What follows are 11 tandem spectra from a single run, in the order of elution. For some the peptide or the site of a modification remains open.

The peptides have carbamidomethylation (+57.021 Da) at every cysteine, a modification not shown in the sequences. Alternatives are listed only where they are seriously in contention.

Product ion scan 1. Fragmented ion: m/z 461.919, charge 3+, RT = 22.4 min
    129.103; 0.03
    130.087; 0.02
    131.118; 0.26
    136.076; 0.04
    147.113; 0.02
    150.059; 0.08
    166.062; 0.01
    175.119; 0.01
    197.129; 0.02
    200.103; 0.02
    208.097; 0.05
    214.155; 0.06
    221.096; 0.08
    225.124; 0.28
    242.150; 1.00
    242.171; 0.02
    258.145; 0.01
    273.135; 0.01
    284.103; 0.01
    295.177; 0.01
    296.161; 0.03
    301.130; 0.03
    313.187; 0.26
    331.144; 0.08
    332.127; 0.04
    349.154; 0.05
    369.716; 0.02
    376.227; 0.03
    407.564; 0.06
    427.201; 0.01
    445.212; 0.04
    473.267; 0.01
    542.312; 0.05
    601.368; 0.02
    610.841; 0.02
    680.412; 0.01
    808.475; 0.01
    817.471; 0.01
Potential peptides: {"YHLRPEALQEK": 0.90}
PTMs: none | Bonds covered: 3 of 10
Matched peaks:
147.113 → y1
542.312 → y9++
610.841 → y10++
407.564 → y10+++
301.130 → b2
129.103 → y1-H2O
130.087 → y1-NH3
258.145 → y2-H2O
273.135 → a2
136.076 → imm Y

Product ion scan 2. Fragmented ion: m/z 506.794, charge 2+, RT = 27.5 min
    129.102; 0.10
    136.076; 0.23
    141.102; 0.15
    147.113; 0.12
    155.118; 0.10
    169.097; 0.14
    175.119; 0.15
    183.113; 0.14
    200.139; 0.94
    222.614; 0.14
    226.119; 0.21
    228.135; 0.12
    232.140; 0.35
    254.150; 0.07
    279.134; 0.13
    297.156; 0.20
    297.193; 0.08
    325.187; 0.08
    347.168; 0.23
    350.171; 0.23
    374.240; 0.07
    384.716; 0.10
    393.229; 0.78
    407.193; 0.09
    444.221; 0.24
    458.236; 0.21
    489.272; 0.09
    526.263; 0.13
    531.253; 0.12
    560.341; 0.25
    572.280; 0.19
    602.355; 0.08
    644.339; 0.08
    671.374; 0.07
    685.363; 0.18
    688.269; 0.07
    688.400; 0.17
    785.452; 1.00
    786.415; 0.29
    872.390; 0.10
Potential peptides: {"NIPQASAALK": 0.90}
PTMs: none | Bonds covered: 4 of 9
Matched peaks:
147.113 → y1
560.341 → y6
688.400 → y7
785.452 → y8
393.229 → y8++
228.135 → b2
325.187 → b3
129.102 → y1-H2O
671.374 → y7-NH3
384.716 → y8-NH3++
200.139 → a2
297.193 → a3
226.119 → internal PQ
297.156 → internal PQA
526.263 → internal PQASAA

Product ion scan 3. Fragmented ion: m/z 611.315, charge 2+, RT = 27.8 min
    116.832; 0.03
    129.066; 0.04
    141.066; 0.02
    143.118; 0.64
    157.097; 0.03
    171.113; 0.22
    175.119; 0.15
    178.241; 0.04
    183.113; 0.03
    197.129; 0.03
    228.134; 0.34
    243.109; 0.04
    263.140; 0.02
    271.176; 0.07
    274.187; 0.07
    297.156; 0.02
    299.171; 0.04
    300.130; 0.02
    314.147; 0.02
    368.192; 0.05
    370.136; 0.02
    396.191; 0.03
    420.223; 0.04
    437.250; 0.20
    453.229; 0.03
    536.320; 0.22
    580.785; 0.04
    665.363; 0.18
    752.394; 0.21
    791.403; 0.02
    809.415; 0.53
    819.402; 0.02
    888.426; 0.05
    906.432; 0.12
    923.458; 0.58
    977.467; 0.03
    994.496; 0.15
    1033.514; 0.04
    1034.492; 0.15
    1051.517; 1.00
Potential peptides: {"AVGANGSEVYVR": 0.99}
PTMs: none | Bonds covered: 10 of 11
Matched peaks:
175.119 → y1
274.187 → y2
437.250 → y3
536.320 → y4
665.363 → y5
752.394 → y6
809.415 → y7
923.458 → y8
994.496 → y9
1051.517 → y10
171.113 → b2
228.134 → b3
299.171 → b4
420.223 → y3-NH3
791.403 → y7-H2O
906.432 → y8-NH3
453.229 → y8-H2O++
977.467 → y9-NH3
1033.514 → y10-H2O
1034.492 → y10-NH3
396.191 → b5-NH3
143.118 → a2
271.176 → a4
129.066 → internal GA
157.097 → internal VG
243.109 → internal GAN
263.140 → internal VY
300.130 → internal GANG

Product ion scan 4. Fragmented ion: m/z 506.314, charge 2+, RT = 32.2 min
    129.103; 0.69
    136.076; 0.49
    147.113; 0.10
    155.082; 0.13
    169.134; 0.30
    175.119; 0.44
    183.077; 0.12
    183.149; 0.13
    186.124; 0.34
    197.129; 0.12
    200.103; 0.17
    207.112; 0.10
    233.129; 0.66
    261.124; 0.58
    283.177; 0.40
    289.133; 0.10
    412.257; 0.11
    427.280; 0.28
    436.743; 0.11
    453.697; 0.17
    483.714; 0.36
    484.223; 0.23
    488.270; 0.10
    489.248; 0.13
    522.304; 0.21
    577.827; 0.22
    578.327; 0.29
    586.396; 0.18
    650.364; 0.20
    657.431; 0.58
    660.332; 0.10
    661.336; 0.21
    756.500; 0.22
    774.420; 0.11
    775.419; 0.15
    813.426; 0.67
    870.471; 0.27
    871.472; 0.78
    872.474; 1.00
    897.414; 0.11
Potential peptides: {"TGPVAAVAVVK": 0.90}
PTMs: none | Bonds covered: 5 of 10
Matched peaks:
147.113 → y1
586.396 → y6
657.431 → y7
756.500 → y8
427.280 → y9++
129.103 → y1-H2O
578.327 → b7-H2O

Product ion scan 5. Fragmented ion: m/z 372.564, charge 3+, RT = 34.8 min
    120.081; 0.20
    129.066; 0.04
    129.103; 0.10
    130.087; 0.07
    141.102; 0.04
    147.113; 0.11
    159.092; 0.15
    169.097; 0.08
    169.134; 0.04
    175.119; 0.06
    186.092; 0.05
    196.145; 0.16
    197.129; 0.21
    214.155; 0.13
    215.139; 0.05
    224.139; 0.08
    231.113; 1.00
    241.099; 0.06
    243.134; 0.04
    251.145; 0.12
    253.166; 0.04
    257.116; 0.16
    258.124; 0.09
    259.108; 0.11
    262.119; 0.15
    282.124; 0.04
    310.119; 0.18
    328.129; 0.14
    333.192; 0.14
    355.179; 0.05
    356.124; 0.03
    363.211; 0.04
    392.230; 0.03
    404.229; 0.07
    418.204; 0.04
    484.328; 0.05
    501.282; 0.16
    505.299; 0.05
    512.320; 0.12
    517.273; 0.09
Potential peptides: {"IRLEVSGTIK": 0.90}
PTMs: none | Bonds covered: 3 of 9
Matched peaks:
147.113 → y1
505.299 → y5
512.320 → b4
129.103 → y1-H2O
130.087 → y1-NH3
253.166 → b2-NH3
484.328 → a4

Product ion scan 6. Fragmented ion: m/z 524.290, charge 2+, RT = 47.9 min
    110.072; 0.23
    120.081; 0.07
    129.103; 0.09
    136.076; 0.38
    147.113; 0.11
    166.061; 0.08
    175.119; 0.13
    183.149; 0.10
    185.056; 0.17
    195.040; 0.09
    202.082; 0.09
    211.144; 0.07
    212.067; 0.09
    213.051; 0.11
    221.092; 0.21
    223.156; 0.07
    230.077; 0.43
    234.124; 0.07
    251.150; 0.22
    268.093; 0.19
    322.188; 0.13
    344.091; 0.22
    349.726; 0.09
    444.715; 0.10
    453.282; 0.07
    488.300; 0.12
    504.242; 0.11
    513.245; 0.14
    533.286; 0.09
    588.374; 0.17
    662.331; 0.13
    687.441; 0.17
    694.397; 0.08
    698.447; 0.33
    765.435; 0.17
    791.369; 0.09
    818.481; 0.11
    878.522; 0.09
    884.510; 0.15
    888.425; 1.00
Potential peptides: {"YGEPIIEVK": 0.99}
PTMs: none | Bonds covered: 4 of 8
Matched peaks:
147.113 → y1
698.447 → y6
349.726 → y6++
884.510 → y8
221.092 → b2
129.103 → y1-H2O
136.076 → imm Y
Probably mixed in: DNMALHPEEMVQR (3+), giving y1 175.119, b2 230.077, y4 533.286, y5 662.331, y6 791.369, y7 888.425

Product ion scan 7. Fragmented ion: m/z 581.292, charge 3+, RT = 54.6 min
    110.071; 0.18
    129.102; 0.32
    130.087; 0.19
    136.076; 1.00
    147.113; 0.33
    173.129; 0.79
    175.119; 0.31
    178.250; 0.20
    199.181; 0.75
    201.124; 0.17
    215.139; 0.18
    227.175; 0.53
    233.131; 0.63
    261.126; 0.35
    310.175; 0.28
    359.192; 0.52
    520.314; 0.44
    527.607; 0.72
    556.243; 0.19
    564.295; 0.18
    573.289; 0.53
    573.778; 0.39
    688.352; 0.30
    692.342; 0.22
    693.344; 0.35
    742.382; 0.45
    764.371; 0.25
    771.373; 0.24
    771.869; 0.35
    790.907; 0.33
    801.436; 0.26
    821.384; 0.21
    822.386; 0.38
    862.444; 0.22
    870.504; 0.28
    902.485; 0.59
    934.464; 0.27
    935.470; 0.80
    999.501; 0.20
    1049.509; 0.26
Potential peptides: {"TVNDELAHYNPELAR": 0.90}
PTMs: none | Bonds covered: 4 of 14
Matched peaks:
175.119 → y1
862.444 → y7
999.501 → y8
771.373 → y13++
201.124 → b2
173.129 → a2
110.071 → imm H
136.076 → imm Y
771.869 → y13++ M+1
Probably mixed in: M[Oxidation]LTITIDPDK (2+), giving y1 147.113, b2 261.126, y3 359.192, y6 688.352, y7 801.436, y8 902.485

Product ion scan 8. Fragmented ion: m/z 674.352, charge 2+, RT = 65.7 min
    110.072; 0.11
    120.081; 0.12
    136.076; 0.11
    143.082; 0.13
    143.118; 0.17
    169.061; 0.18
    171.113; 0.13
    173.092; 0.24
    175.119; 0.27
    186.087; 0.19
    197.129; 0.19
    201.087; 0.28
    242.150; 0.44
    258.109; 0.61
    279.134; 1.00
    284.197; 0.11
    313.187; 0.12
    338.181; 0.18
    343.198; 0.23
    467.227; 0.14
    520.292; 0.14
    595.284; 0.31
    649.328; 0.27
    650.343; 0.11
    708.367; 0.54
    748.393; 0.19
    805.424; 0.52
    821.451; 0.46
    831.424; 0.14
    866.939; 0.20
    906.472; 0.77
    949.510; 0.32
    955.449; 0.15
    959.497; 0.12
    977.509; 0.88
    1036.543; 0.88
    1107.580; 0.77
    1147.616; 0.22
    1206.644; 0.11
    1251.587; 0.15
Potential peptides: {"AEGLATGVEMTLR": 0.99}
PTMs: none | Bonds covered: 8 of 12
Matched peaks:
175.119 → y1
520.292 → y4
649.328 → y5
805.424 → y7
906.472 → y8
977.509 → y9
1147.616 → y11
201.087 → b2
258.109 → b3
959.497 → y9-H2O
173.092 → a2
242.150 → internal GLA
343.198 → internal GLAT

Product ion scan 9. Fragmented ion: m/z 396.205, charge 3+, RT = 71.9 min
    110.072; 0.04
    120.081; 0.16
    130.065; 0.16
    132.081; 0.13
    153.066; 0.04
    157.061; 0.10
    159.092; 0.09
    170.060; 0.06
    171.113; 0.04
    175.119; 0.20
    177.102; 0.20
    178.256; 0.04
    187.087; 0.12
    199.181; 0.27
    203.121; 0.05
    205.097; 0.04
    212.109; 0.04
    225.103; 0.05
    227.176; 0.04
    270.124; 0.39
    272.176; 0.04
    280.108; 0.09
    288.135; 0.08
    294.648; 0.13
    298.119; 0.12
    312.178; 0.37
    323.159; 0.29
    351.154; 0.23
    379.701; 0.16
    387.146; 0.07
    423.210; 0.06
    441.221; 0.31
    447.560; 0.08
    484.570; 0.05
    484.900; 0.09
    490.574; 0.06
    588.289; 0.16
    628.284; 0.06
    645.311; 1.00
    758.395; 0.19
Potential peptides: {"EWLLGFEHR": 0.99}
PTMs: none | Bonds covered: 6 of 8
Matched peaks:
175.119 → y1
312.178 → y2
441.221 → y3
588.289 → y4
294.648 → y4++
645.311 → y5
323.159 → y5++
758.395 → y6
379.701 → y6++
423.210 → y3-H2O
212.109 → y3-H2O++
628.284 → y5-NH3
298.119 → b2-H2O
288.135 → a2
171.113 → internal LG
177.102 → internal GF-CO
199.181 → internal LL-CO
205.097 → internal GF
227.176 → internal LL
110.072 → imm H
120.081 → imm F
159.092 → imm W

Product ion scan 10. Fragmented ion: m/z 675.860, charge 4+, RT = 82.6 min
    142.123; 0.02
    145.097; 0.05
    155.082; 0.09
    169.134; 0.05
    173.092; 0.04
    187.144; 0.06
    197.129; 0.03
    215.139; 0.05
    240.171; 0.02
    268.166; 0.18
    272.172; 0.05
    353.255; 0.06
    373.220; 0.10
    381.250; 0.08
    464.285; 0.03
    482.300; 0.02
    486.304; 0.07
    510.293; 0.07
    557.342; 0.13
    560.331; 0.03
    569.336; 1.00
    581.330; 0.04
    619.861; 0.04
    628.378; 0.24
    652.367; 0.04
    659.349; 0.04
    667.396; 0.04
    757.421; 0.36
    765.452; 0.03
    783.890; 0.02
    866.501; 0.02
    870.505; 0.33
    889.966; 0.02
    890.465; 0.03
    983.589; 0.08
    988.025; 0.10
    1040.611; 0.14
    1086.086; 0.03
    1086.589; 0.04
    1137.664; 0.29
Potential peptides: {"TAASQAPVPVVLHLDHGTDFEQVLR": 0.60, "another sequence or form": 0.40}
Matched peaks:
783.890 → y13++
889.966 → y15++
988.025 → y17++
1086.086 → y19++
173.092 → b2
155.082 → b2-H2O
145.097 → a2
890.465 → y15++ M+1
1086.589 → y19++ M+1
Probably mixed in: LTPGLLEAAITPR (2+), giving b2 215.139, y2 272.172, y3 373.220, b5 482.300, y4 486.304, y5 557.342, y6 628.378, y7 757.421, b9 866.501, y8 870.505, y9 983.589, y10 1040.611, y11 1137.664

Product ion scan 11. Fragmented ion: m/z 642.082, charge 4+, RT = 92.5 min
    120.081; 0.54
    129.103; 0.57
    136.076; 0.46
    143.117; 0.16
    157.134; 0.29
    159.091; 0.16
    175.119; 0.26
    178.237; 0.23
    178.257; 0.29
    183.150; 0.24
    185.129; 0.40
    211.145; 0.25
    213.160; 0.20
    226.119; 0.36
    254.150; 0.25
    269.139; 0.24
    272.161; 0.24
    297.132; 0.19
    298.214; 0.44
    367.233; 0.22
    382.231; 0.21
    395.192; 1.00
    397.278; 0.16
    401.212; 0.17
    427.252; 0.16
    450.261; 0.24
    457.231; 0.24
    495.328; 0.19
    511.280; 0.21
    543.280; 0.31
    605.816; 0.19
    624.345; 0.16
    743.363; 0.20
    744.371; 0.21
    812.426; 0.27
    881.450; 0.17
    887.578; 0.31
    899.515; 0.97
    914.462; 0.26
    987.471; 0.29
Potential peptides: {"LGAQLGIFSLHEEGPGFPFFHHK": 0.60, "another sequence or form": 0.40}
Matched peaks:
812.426 → y6
129.103 → y1-H2O
143.117 → a2
120.081 → imm F

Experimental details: Origin (species): Moorella thermoacetica ATCC 39073. Peptides were generated by digestion with trypsin. Precursors were fragmented using HCD; instrument: Orbitrap Fusion Lumos.